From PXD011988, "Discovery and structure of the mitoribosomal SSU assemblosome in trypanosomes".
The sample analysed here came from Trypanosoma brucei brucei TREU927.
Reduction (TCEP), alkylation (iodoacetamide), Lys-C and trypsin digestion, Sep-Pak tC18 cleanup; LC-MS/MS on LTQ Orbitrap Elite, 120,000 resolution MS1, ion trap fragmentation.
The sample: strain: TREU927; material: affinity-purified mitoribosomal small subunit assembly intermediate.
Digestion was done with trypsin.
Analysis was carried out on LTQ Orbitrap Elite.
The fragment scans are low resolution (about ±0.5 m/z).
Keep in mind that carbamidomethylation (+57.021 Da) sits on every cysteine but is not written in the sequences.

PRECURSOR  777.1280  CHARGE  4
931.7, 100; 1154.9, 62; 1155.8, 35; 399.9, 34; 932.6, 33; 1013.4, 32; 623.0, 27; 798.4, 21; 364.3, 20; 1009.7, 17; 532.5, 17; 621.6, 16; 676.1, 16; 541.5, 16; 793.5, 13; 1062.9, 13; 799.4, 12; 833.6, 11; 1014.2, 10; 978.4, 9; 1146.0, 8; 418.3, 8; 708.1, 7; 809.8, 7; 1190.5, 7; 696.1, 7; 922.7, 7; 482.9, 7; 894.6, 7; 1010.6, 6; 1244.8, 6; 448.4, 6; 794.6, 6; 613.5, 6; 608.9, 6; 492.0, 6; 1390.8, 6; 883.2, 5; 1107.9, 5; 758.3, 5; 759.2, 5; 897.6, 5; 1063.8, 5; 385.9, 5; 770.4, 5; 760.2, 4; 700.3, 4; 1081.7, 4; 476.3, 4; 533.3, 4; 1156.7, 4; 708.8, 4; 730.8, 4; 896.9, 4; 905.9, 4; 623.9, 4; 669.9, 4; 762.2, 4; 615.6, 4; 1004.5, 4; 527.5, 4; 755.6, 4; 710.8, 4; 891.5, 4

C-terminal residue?
Arginine [R].

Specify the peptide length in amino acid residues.
26 residues in total.

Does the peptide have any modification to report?
The answer is no.

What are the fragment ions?
418.3 y3 | 793.5 y6 | 894.6 y7 | 1009.7 y8 | 1390.8 y11 | 883.2 y14++ | 931.7 y15++ | 621.6 y15+++ | 1013.4 y16++ | 676.1 y16+++ | 1062.9 y17++ | 1154.9 y19++ | 1190.5 y20++ | 476.3 b4 | 613.5 b5 | 364.3 b6++ | 798.4 b7 | 399.9 b7++ | 1081.7 b10 | 541.5 b10++ | 1244.8 b11 | 623.0 b11++ | 532.5 b10-H2O++ | 799.4 b7 13C | 1010.6 y8 13C

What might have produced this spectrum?
RGVYHNAPSVYPFVKPFHDTPYDQDR, probability 99%